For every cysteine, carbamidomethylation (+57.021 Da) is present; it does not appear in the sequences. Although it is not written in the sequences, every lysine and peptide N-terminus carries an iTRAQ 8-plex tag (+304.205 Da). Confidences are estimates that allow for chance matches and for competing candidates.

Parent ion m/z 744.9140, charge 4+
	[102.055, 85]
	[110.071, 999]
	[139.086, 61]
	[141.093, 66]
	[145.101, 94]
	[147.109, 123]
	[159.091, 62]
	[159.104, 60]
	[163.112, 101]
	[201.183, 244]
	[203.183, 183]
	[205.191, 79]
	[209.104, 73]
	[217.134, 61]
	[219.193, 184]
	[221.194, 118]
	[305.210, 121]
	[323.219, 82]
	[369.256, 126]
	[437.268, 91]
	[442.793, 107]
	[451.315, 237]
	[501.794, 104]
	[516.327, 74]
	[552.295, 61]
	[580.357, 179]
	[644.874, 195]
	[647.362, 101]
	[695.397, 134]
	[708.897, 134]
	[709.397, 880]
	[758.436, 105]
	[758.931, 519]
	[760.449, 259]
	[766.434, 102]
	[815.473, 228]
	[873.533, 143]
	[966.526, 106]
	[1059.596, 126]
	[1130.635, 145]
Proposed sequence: KFFQEEVIPFHAEWEK (confidence 99%)
Molecular formula: C121[13C]21H210N31[15N]3O35 | Mass error: -1.5 ppm | Backbone bonds with an ion: 12 of 15 | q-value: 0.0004 | Organism: Capra hircus | Observed mass: 2975.627 Da | Residues whose order the peaks leave open: Q4-E5, P9-F10, A12-E13
Ion assignments: E immonium (102.055), H immonium (110.071), W immonium (159.091), int HA (209.104), intact tag (305.210), b1²⁺ (369.256), b2²⁺ (442.793), y1 (451.315), b3²⁺ (516.327), y6²⁺ (552.295), y2 (580.357), b5²⁺ (644.874), b6²⁺ (709.397), b7²⁺ (758.931), y3 (766.434), b8²⁺ (815.473), y5 (966.526)

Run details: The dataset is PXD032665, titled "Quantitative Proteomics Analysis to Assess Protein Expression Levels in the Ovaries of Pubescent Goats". Species: Capra hircus. Conditions of this sample: strain: Anhui white goat; material: ovary; itraq mix: prepubertal and pubertal ovaries. Enzyme used for proteolysis: trypsin. The instrument was Q Exactive HF.